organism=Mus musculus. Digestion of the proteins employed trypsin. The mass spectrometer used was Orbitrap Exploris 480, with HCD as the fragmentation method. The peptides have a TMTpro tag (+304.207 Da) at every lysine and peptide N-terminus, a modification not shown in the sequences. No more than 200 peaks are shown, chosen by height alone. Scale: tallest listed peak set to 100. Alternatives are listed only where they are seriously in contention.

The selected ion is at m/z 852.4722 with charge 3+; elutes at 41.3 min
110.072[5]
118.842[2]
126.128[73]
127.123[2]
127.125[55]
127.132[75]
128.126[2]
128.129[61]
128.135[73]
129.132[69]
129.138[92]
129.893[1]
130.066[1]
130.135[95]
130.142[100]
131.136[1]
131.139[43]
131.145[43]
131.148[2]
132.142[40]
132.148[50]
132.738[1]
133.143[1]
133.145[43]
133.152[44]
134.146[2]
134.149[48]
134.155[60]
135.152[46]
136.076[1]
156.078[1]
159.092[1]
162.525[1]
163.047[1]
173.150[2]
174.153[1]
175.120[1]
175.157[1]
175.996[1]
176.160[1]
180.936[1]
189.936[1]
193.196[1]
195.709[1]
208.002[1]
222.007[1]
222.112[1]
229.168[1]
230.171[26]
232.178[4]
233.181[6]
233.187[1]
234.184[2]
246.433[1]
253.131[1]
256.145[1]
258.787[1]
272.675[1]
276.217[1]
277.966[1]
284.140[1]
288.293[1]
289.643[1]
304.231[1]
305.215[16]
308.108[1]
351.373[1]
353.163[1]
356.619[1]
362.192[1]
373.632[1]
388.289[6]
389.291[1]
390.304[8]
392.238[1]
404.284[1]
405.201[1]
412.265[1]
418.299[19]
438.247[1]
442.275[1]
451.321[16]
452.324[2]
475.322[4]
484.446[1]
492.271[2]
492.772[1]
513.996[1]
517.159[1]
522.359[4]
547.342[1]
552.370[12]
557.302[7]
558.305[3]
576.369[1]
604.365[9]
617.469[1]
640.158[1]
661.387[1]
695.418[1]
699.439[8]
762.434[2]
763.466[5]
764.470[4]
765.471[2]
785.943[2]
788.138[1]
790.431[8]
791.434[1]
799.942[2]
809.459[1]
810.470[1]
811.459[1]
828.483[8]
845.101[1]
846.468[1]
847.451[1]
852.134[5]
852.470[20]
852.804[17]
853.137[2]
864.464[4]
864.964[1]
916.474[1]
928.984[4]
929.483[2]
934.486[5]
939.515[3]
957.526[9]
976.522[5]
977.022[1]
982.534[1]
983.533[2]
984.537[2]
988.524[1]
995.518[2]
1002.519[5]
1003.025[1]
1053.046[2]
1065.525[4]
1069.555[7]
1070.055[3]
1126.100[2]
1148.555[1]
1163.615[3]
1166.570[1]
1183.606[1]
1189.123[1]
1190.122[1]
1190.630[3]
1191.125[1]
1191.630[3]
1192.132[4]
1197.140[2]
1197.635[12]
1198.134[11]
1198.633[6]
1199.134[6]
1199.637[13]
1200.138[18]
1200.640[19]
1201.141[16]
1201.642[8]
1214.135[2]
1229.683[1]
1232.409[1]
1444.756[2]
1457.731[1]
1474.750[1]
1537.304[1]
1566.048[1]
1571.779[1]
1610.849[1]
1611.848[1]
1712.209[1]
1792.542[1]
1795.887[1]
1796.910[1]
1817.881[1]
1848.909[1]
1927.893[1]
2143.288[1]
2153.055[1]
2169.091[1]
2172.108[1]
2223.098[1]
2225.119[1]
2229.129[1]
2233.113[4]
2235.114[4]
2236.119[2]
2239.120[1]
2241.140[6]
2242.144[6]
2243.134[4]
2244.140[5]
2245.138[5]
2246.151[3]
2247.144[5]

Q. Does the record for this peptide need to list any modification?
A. Negative.

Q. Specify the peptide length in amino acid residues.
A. 15 amino acid residues.

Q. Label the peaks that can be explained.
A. 451.321 -> y1 | 552.370 -> y2 | 699.439 -> y3 | 828.483 -> y4 | 957.526 -> y5 | 695.418 -> y6^2 | 811.459 -> y8^2 | 976.522 -> y12^2 | 1069.555 -> y14^2 | 418.299 -> b1 | 475.322 -> b2 | 604.365 -> b3 | 661.387 -> b4 | 790.431 -> b5 | 847.451 -> b6 | 934.486 -> b7 | 1065.525 -> b8 | 1166.570 -> b9 | 799.942 -> b10^2 | 864.464 -> b11^2 | 928.984 -> b12^2 | 1002.519 -> b13^2 | 1053.046 -> b14^2 | 810.470 -> y4-H2O | 939.515 -> y5-H2O | 916.474 -> b7-H2O | 1148.555 -> b9-H2O | 390.304 -> a1 | 576.369 -> a3 | 762.434 -> a5 | 846.468 -> precursor-H2O^3 | 852.470 -> precursor^3 | 305.215 -> intact tag | 126.128 -> tag reporter | 127.123 -> tag reporter | 127.125 -> tag reporter | 127.132 -> tag reporter | 128.126 -> tag reporter | 128.129 -> tag reporter | 128.135 -> tag reporter | 129.132 -> tag reporter | 129.138 -> tag reporter | 130.135 -> tag reporter | 130.142 -> tag reporter | 131.136 -> tag reporter | 131.139 -> tag reporter | 131.145 -> tag reporter | 131.148 -> tag reporter | 132.142 -> tag reporter | 132.148 -> tag reporter | 133.143 -> tag reporter | 133.145 -> tag reporter | 133.152 -> tag reporter | 134.146 -> tag reporter | 134.149 -> tag reporter | 134.155 -> tag reporter | 135.152 -> tag reporter | 452.324 -> y1+i | 791.434 -> b5+i | 852.804 -> precursor^3+i | 853.137 -> precursor^3+2i | 864.964 -> b11^2+i | 929.483 -> b12^2+i | 977.022 -> y12^2+i | 1003.025 -> b13^2+i | 1070.055 -> y14^2+i

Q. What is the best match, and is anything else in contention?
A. LGEGEGSMTKEEFTK
Confidence in the match: firm